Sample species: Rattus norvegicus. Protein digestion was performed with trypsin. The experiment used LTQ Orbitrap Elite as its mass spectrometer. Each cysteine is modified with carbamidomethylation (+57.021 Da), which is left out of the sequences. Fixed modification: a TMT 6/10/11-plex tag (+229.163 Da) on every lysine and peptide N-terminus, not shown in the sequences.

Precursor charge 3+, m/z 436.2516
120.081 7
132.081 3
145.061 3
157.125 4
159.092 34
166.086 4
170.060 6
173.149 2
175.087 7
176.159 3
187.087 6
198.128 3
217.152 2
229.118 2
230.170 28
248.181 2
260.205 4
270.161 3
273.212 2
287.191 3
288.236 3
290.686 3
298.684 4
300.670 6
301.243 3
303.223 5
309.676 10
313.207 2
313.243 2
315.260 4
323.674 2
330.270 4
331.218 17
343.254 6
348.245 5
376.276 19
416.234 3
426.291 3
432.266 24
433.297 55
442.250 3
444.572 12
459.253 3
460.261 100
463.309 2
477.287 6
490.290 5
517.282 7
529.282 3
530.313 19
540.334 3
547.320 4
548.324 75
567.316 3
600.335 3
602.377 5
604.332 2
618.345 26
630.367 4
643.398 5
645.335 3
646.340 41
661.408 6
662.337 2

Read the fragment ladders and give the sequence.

Converting the precursor at m/z 436.2516 (3+) to neutral mass gives 1305.733 Da.

With water plus a proton (19.018) as the starting point, the y ladder from the C-terminus reads:
y1 376.276: +357.258 = K(+229.16)
y2 433.297: +57.021 = G
y3 548.324: +115.027 = D
y4 661.408: +113.084 = L/I
Intact peptide (MH+) less the final y ion: 645.33 = an unassigned stretch

With a proton (1.007) as the starting point, the b ladder from the N-terminus reads:
b1 331.218: +330.211 = T with the terminal +229.16
b2 460.261: +129.043 = E
b3 646.340: +186.079 = W

The matching peptide is TEWLDGK; 1305.733 Da is its calculated mass. The ladders do not distinguish L from I.

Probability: 99%
Peak annotations: 159.092 Imm-W; 217.152 y2++; 229.118 internal LD; 230.170 whole tag; 303.223 a1; 331.218 b1; 376.276 y1; 432.266 a2; 433.297 y2; 442.250 b2-H2O; 460.261 b2; 530.313 y3-H2O; 548.324 y3; 618.345 a3; 643.398 y4-H2O; 646.340 b3; 661.408 y4